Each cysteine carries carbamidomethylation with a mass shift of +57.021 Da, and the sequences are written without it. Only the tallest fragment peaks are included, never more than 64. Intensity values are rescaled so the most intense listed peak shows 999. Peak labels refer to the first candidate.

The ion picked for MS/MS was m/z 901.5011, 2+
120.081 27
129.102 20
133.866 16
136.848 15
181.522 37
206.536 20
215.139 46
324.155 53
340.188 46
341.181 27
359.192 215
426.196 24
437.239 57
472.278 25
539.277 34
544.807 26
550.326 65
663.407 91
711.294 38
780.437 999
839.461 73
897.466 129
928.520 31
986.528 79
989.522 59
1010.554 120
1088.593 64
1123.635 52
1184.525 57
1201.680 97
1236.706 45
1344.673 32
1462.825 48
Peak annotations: {"359.192": "y3 +PDK", "472.278": "y4 +L", "897.466": "y8", "1010.554": "y9 +L", "1123.635": "y10 +I", "1236.706": "y11 +L", "1462.825": "y13 +PE", "780.437": "y14++ +P", "340.188": "b3 +EIP", "437.239": "b4 +P", "129.102": "y1-H2O", "341.181": "y3-H2O", "215.139": "a2", "324.155": "internal PPE", "426.196": "internal PDNV", "550.326": "internal PPELI", "663.407": "internal PPELIL"}
Match: EIPPELILPDNVLPDK
Certainty: confident
Cleavages seen: 9 of 15 | Protein match: Gamma carbonic anhydrase 1 (KIW84_060181, A0A9D4W0N5) | Location: 251-266 | Species: Pisum sativum | Neutral mass: 1800.988 Da | Order not fixed by the main ion series: E1-I2, P9-V12, P14-K16

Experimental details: This one is from Lathyrus oleraceus. Recorded for this sample: material: chloroplast membrane fraction; extract: sucrose gradient membrane fraction, in-gel tryptic digest. Cleavage enzyme: trypsin. The mass spectrometer was Orbitrap Eclipse.